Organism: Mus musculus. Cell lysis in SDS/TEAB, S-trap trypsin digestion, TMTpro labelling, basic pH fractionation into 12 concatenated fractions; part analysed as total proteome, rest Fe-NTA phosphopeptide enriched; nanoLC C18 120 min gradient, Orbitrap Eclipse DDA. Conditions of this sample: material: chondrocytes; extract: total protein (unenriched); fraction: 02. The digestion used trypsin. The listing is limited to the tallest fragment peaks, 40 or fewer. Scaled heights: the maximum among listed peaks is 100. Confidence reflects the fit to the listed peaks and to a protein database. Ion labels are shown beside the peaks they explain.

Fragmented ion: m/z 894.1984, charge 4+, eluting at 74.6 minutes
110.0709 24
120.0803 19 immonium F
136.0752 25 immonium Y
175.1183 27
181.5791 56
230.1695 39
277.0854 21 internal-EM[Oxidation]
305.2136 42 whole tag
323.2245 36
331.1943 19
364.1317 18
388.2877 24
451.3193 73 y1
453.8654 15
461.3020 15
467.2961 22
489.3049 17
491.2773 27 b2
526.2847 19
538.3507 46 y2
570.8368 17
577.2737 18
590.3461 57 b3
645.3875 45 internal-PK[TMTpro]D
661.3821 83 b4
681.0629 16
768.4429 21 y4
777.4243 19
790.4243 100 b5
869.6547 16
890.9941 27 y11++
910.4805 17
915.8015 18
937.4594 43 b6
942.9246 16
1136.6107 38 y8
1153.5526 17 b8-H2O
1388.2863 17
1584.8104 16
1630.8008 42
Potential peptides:
1) [TMTpro]-GEVAEM[Oxidation]FSYEESNPK[TMTpro]DPAAETESK[TMTpro] [0.90]
Precursor mass error: -0.1 ppm | Intensity explained: 56% | Bond coverage: 10 of 23